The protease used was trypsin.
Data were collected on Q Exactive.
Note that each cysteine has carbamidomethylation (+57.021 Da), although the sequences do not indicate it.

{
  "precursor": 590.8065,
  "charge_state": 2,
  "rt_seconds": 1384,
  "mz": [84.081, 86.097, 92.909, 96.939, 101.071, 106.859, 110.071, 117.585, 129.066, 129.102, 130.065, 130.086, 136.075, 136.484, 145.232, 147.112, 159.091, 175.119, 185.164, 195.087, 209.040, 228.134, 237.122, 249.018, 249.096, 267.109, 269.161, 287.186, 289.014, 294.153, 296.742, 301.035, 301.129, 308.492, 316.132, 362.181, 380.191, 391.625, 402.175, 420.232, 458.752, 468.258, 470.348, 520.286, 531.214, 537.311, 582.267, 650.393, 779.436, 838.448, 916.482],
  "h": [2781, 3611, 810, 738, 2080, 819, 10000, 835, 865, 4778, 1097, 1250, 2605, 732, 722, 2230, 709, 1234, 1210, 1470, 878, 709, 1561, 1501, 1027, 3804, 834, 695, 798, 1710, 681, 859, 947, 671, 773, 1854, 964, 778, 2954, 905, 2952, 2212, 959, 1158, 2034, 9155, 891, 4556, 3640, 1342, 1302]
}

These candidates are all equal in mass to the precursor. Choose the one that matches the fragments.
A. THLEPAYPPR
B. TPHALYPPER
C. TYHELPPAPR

The peptide is TYHELPPAPR (C).

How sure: very strong
Peak identities:
mz,ion
86.10,L/I immonium
110.07,H immonium
136.08,Y immonium
175.12,y_1
237.12,a_2
249.10,int HE-H2O
267.11,int HE
269.16,y_5++
301.13,int YH
362.18,b_6-H2O++
380.19,int HEL
402.18,b_3
458.75,y_8++
520.29,y_5-NH3
531.21,b_4
537.31,y_5
650.39,y_6
779.44,y_7
916.48,y_8